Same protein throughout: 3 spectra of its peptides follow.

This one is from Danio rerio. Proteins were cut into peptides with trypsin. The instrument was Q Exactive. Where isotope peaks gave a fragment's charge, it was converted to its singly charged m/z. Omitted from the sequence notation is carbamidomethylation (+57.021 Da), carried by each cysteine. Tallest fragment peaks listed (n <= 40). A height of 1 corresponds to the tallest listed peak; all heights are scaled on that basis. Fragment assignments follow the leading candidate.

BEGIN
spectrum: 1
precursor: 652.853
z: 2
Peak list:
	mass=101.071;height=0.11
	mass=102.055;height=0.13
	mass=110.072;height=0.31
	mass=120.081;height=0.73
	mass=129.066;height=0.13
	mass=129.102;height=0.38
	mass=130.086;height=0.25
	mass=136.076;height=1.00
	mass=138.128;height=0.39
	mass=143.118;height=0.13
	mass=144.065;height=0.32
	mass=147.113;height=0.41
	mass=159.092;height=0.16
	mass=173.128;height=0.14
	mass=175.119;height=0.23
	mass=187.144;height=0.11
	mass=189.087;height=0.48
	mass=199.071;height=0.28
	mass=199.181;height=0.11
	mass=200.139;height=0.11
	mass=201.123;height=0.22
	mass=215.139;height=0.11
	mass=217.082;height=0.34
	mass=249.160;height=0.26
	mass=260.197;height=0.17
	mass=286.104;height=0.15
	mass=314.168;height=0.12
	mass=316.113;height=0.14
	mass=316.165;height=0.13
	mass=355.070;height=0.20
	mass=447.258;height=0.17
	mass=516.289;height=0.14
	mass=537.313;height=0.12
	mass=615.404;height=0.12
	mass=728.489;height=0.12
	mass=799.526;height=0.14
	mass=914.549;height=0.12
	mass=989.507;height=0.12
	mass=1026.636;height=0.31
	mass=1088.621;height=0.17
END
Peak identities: 147.113: y1+; 260.197: y2+; 615.404: y5+; 728.489: y6+; 799.526: y7+; 914.549: y8+; 1088.621: y10+; 217.082: b2+; 129.102: y1-H2O+; 130.086: y1-NH3+; 199.071: b2-H2O+; 286.104: b3-H2O+; 189.087: a2+; 314.168: internal ALE; 102.055: E immonium
Putative peptide: DTSSDALELLIK
Estimated confidence: confident

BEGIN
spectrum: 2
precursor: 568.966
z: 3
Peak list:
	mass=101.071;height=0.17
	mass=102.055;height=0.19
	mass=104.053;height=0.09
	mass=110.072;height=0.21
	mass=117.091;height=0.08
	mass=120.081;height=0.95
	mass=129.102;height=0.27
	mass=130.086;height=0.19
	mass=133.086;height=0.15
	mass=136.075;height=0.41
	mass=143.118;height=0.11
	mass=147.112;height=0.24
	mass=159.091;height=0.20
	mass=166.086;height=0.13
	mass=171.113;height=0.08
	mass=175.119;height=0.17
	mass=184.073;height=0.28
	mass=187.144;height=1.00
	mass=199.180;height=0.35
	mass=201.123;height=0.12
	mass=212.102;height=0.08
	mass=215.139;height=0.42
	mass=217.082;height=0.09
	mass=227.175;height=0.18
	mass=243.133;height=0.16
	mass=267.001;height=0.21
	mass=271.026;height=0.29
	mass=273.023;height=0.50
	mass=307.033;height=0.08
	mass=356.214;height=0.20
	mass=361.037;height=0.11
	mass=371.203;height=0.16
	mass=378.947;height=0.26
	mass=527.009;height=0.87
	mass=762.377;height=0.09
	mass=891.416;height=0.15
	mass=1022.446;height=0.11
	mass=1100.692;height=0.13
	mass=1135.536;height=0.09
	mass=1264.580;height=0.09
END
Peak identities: 147.112: y1+; 371.203: y3+; 762.377: y6+; 891.416: y7+; 1022.446: y8+; 1135.536: y9+; 1264.580: y10+; 215.139: b2+; 129.102: y1-H2O+; 130.086: y1-NH3+; 187.144: a2+; 356.214: internal LLE; 102.055: E immonium; 104.053: M immonium; 110.072: H immonium; 136.075: Y immonium
Putative peptide: TLLLELMEEYVHSK
Estimated confidence: confident

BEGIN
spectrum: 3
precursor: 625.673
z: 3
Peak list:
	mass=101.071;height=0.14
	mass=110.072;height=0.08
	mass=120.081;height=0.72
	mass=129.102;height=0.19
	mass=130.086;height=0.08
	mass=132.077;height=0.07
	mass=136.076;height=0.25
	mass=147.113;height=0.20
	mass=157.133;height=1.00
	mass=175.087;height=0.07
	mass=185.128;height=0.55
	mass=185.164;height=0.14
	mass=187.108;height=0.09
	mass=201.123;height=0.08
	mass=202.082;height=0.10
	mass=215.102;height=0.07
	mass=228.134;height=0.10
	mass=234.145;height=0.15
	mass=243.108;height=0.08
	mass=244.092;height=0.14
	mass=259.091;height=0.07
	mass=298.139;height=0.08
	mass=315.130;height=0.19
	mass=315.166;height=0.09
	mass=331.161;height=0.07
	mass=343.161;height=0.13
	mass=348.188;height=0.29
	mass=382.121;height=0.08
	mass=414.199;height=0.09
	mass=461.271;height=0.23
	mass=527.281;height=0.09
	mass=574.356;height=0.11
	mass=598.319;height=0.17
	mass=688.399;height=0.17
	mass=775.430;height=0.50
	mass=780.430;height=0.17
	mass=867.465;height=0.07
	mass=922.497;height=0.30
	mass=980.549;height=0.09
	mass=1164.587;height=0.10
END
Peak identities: 147.113: y1+; 234.145: y2+; 348.188: y3+; 461.271: y4+; 574.356: y5+; 688.399: y6+; 775.430: y7+; 922.497: y8+; 185.128: b2+; 527.281: b5+; 598.319: b6+; 129.102: y1-H2O+; 130.086: y1-NH3+; 331.161: y3-NH3+; 157.133: a2+; 187.108: internal VD-CO; 202.082: internal SN; 215.102: internal VD; 228.134: internal LN; 243.108: internal NQ; 244.092: internal DQ; 315.130: internal DQA; 315.166: internal SNL; 343.161: internal VDQ; 414.199: internal VDQA; 101.071: Q immonium; 120.081: F immonium
Putative peptide: AIVDQALNQFSNLLNSK
Estimated confidence: confident

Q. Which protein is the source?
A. Plexin-B2a isoform X1 (plxnb2a.1, A0AC58J7C8).